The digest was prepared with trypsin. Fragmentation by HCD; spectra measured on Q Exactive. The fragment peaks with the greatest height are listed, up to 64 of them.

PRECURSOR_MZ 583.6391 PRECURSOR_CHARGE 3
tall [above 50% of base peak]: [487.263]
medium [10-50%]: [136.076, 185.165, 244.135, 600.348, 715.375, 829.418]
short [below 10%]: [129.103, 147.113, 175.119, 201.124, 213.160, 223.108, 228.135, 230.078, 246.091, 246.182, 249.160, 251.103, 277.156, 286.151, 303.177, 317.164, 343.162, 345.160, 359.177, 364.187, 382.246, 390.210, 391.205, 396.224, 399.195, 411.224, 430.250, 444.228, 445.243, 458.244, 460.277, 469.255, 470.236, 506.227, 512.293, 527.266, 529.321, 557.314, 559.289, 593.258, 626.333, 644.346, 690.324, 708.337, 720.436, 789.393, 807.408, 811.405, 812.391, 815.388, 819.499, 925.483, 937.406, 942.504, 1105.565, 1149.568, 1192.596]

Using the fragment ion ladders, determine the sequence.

Neutral precursor mass: 1747.895 Da, from m/z 583.6391 at charge 3+.

The y ladder begins at 19.018 (water plus a proton) and is read from the C-terminus:
y1 175.119: +156.101 = R
y2 303.177: +128.058 = Q
y3 390.210: +87.033 = S
y4 487.263: +97.053 = P
y5 600.348: +113.085 = L/I
y6 715.375: +115.027 = D
y7 829.418: +114.043 = N
y8 942.504: +113.086 = L/I
y9 1105.565: +163.061 = Y
y10 1192.596: +87.031 = S
Remainder from the last y ion to MH+: 556.31 = a gap (residues unknown)

Stepping through the b ions from the N-terminus, beginning from a proton (1.007):
b2 213.160: +212.153 = a gap that fits L/I + V (order open)
b 458.244: +245.084 = a gap that fits M + N (order open)
b 557.314: +99.070 = V
b 644.346: +87.032 = S
b 807.408: +163.062 = Y
b 1149.568: +342.160 = a gap (residues unknown)

Partial sequence: [212.153 Da][245.084 Da]VSYLNDLPSQR. L = Leu or Ile.

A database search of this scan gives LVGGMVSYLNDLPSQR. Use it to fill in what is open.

LV accounts for the 212.153 gap (calc. 212.152).
GGM accounts for the 245.084 gap (calc. 245.083).
Whole peptide: calculated 1747.893 Da, measured 1747.895.

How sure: 99%
Marked peaks:
487.263 → y4
600.348 → y5
829.418 → y7
185.165 → a2
136.076 → imm(Y)
244.135 → y4^2
715.375 → y6
390.210 → y3
343.162 → LND internal
458.244 → b5
175.119 → y1
213.160 → b2
470.236 → y4-17
230.078 → ND internal
942.504 → y8
345.160 → VGGM internal
807.408 → b8
1192.596 → y10
557.314 → b6
1149.568 → b11
626.333 → b7-18
812.391 → y7-17
246.091 → GGM internal
789.393 → b8-18
223.108 → SY-28 internal
251.103 → SY internal
529.321 → a6
644.346 → b7
228.135 → LN internal
469.255 → y4-18
1105.565 → y9
925.483 → y8-17
303.177 → y2
364.187 → SYL internal
286.151 → y2-17
249.160 → YL-28 internal
506.227 → YLND internal
811.405 → y7-18
430.250 → a5
277.156 → YL internal